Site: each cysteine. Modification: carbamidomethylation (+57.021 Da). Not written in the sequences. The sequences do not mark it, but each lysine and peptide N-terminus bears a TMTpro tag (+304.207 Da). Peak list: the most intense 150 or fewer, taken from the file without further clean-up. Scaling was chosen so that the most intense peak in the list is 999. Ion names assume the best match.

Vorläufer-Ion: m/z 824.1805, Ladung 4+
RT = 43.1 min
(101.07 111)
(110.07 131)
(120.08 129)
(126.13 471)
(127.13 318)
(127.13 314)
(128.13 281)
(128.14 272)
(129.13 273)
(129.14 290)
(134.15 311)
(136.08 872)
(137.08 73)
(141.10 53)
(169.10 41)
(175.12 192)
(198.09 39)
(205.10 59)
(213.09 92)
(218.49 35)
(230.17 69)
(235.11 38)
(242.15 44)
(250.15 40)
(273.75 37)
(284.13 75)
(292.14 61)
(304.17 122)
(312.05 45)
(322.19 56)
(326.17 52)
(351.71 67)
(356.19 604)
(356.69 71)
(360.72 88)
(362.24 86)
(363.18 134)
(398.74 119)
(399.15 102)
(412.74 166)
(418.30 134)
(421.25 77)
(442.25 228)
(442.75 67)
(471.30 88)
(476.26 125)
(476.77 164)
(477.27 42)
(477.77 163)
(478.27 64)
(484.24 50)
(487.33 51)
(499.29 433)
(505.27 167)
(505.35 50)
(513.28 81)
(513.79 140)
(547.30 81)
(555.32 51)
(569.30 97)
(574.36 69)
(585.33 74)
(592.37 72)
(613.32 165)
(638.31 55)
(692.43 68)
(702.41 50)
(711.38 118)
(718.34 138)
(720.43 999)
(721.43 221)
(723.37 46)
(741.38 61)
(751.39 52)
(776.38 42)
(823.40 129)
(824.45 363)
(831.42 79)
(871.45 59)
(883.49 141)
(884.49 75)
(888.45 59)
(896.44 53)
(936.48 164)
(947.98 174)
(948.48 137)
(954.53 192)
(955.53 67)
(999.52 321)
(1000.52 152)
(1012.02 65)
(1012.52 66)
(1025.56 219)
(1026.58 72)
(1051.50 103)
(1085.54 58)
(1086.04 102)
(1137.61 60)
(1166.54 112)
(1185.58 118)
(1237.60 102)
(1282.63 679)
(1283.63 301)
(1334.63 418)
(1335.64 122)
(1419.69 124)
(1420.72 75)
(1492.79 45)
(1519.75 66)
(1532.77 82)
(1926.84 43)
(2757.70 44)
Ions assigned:
101.07 → imm. Q
110.07 → imm. H
120.08 → imm. F
126.13 → tag reporter
127.13 → tag reporter
127.13 → tag reporter
128.13 → tag reporter
128.14 → tag reporter
129.13 → tag reporter
129.14 → tag reporter
134.15 → tag reporter
136.08 → imm. Y
137.08 → imm. Y isotope
141.10 → internal-AP-CO
169.10 → internal-AP
175.12 → y1
205.10 → internal-FG
242.15 → internal-AAV
284.13 → internal-PGE
292.14 → internal-PGH
304.17 → y2
322.19 → internal-HAL
363.18 → internal-APGH
418.30 → b1
476.26 → internal-PGHAL
477.27 → internal-PGHAL isotope
487.33 → b2-H2O
574.36 → b3-H2O
592.37 → b3
613.32 → internal-PGHALH
692.43 → a4
702.41 → b4-H2O
718.34 → y6
720.43 → b4
721.43 → b4 isotope
831.42 → y7
883.49 → b5
884.49 → b5 isotope
947.98 → y18²⁺
948.48 → y18²⁺ isotope
954.53 → b6
999.52 → y9
1000.52 → y9 isotope
1012.02 → y20²⁺
1012.52 → y20²⁺ isotope
1025.56 → b7
1085.54 → y21²⁺
1086.04 → y21²⁺ isotope
1185.58 → y11
1282.63 → y12
1283.63 → y12 isotope
1419.69 → y13
1532.77 → y14
First choice: LSSQYAAVFGAPGHALHPGEPALGEVEER
Confidence: 0.99
Mods: only the fixed ones
Elemental formula: C141[13C]7H226N38[15N]2O45
Calculated mass: 3292.6801 Da
Error: +3.9 ppm
Backbone bonds with an ion: 18 of 28
Species: Mus musculus
Measured neutral mass: 3292.693 Da
Residues the ladder does not order: G10-A11, P12-A15, G19-E20, P21-A22, G24-E27
Further peaks fit a co-eluting peptide: GHPDLQGQPADDIFESIGDR, 3+, precursor 824.41. Ions: b2 499.29, b4 711.38, y7 823.40, y8 936.48, y9 1051.50, y10 1166.54, y12 1334.63, b11 1420.72

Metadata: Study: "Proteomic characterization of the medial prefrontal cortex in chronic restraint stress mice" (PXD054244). The sample derives from Mus musculus. Sample details: material: medial prefrontal cortex. For digestion, trypsin was used. Measurements were performed with Orbitrap Fusion Lumos as the instrument.